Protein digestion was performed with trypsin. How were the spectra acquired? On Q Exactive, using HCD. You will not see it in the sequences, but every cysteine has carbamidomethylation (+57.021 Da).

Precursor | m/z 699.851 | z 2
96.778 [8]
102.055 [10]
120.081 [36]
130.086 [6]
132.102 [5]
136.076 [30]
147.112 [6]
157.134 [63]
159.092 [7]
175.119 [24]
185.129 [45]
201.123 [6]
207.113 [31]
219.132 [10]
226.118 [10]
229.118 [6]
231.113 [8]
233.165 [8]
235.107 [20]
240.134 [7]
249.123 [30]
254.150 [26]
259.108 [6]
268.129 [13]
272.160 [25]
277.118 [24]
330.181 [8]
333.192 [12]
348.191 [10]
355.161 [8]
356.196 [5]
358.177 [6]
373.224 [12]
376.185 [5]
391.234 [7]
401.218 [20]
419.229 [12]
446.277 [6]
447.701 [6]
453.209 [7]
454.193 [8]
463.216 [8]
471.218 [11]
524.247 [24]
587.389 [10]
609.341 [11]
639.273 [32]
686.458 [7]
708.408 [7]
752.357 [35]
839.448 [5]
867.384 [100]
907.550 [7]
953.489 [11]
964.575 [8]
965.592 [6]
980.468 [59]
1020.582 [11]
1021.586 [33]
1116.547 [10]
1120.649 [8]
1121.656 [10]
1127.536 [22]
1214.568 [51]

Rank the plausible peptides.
{"ALSFIDIDSFDR": "99%"}

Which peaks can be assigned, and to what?
120.081 is Imm-F, 157.134 is a2, 175.119 is y1, 185.129 is b2, 201.123 is int(LS), 207.113 is int(SF-CO), 229.118 is int(ID), 235.107 is int(SF), 254.150 is b3-H2O, 272.160 is b3, 330.181 is int(LSF-H2O), 348.191 is int(LSF), 376.185 is int(FID), 391.234 is a4, 401.218 is b4-H2O, 419.229 is b4, 463.216 is int(SFID), 524.247 is y4, 639.273 is y5, 752.357 is y6, 867.384 is y7, 980.468 is y8, 1127.536 is y9, 1214.568 is y10

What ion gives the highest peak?
m/z 867.384, ion y7, the last 7 residues (DIDSFDR), charge 1+.

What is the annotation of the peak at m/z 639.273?
The peak at m/z 639.273 is assigned to y5, which represents the last 5 residues (DSFDR), charge 1+.

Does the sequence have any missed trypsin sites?
Missed sites: 0.

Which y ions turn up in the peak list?
y1, y4, y5, y6, y7, y8, y9 and y10.